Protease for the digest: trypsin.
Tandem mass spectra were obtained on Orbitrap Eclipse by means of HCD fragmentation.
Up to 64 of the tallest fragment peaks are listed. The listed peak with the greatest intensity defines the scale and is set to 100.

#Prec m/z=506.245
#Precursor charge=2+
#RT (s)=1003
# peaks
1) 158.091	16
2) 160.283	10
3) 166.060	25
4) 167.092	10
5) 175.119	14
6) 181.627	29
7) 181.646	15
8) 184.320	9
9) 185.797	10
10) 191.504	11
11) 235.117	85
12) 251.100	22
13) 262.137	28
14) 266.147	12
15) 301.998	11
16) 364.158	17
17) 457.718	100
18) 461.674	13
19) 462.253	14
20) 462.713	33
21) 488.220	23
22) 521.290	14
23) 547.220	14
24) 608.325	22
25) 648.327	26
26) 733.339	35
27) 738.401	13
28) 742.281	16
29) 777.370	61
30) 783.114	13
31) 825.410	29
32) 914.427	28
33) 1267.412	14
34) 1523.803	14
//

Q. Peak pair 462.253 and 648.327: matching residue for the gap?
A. Measured gap 186.074 versus residue mass 186.079: a match to tryptophan (W).

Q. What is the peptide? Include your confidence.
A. PHEWSIDK
Confidence: 99%

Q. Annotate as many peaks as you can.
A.
| m/z | ion |
|---|---|
| 235.12 | b2 |
| 262.14 | y2 |
| 364.16 | b3 |
| 457.72 | y7^2+ |
| 462.25 | y4 |
| 648.33 | y5 |
| 777.37 | y6 |
| 914.43 | y7 |